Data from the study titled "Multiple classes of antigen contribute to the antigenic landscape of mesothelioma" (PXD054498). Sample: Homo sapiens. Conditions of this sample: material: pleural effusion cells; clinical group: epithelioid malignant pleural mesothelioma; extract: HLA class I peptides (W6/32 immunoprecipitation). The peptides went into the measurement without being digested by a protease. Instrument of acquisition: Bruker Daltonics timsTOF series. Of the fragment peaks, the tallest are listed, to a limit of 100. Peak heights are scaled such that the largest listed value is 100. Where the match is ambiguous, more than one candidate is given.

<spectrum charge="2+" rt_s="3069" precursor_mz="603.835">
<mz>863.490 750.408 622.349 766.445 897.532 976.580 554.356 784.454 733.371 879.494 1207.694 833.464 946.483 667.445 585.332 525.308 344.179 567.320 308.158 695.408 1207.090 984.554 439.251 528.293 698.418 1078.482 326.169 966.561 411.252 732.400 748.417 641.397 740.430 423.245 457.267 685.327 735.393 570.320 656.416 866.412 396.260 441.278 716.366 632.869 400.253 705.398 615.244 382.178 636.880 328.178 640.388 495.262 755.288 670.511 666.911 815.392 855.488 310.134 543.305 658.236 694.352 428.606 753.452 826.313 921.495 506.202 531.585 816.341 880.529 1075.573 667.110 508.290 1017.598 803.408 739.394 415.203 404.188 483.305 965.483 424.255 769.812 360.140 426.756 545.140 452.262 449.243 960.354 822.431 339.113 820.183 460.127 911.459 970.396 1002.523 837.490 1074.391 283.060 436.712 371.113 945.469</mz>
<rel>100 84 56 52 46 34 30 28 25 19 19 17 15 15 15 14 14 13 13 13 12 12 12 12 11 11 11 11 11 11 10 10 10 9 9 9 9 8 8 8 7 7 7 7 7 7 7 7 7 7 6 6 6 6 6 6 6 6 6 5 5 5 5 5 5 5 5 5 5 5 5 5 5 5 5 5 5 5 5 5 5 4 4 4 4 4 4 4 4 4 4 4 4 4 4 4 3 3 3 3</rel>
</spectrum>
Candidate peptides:
#1 ETIIQKAISGF | 99%
Modified residues: none
Calculated mass: 1205.6656 Da
Intensity explained: 53%
Backbone bonds with an ion: 7 of 10
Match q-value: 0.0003
Protein's organism: Homo sapiens
Residues whose order the peaks leave open: E1-T2, K6-A7, G10-F11
Labelled peaks:
863.490	y8
750.408	y7
622.349	y6
766.445	b7-H2O
897.532	b8
976.580	y9
784.454	b7
733.371	y7-NH3
879.494	b8-H2O
585.332	b5
344.179	b3
567.320	b5-H2O
695.408	b6-H2O
984.554	b9
439.251	b4-H2O
326.169	b3-H2O
966.561	b9-H2O
732.400	y7-H2O
423.245	y8-H2O(2+)
457.267	b4
441.278	internal IQKA
400.253	internal KAIS
310.134	y3
880.529	b8-NH3